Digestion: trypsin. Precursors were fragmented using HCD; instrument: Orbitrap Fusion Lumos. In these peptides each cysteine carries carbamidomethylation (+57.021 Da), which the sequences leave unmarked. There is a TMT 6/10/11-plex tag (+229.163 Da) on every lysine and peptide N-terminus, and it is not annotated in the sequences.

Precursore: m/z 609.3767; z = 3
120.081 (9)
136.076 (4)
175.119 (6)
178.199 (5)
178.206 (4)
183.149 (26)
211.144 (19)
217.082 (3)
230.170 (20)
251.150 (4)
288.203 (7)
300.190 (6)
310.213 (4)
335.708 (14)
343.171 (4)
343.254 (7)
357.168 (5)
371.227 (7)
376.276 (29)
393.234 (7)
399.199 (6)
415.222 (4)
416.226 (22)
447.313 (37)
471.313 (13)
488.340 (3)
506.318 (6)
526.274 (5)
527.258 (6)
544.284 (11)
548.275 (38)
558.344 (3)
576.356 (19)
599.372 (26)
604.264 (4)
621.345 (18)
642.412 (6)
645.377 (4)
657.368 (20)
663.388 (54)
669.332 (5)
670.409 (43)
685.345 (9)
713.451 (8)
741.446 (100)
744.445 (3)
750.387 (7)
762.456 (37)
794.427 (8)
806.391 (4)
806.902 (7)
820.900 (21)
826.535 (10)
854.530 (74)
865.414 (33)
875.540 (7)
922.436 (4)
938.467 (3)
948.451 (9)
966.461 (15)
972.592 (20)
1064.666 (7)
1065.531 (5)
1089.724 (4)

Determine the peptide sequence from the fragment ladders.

At charge 3+, a precursor m/z of 609.3767 gives a neutral mass of 1825.108 Da.

The y ions, taken from the C-terminus, build up from water plus a proton (19.018):
y1 376.276: +357.258 = K(+229.16)
y2 447.313: +71.037 = A
y3 576.356: +129.043 = E
y4 663.388: +87.032 = S
y5 762.456: +99.068 = V
y6 875.540: +113.084 = L/I
y7 972.592: +97.052 = P
From the last y ion up to MH+: 853.52 = a stretch of undetermined residues

b ladder from the N-terminus, baseline proton = 1.007:
b1 343.254: +342.247 = L/I with the terminal +229.16
b2 471.313: +128.059 = Q
b3 599.372: +128.059 = Q
b4 670.409: +71.037 = A
b5 741.446: +71.037 = A
b6 854.530: +113.084 = L/I
b8 1064.666: +210.136 = perhaps L/I + P (order unknown)

Match = LQQAALPIVSEAK, mass (calc.) = 1825.108 Da. The masses do not tell L from I, so that choice is not read from the ladders.

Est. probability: 99%
Peak labels: 183.149 internal LP-CO | 211.144 internal LP | 217.082 internal SE | 230.170 tag ion | 300.190 internal IVS | 310.213 internal PIV | 343.254 b1 | 376.276 y1 | 399.199 internal QQAA | 447.313 y2 | 471.313 b2 | 558.344 y3-H2O | 576.356 y3 | 599.372 b3 | 642.412 a4 | 645.377 y4-H2O | 663.388 y4 | 670.409 b4 | 713.451 a5 | 741.446 b5 | 744.445 y5-H2O | 762.456 y5 | 826.535 a6 | 854.530 b6 | 875.540 y6 | 972.592 y7 | 1064.666 b8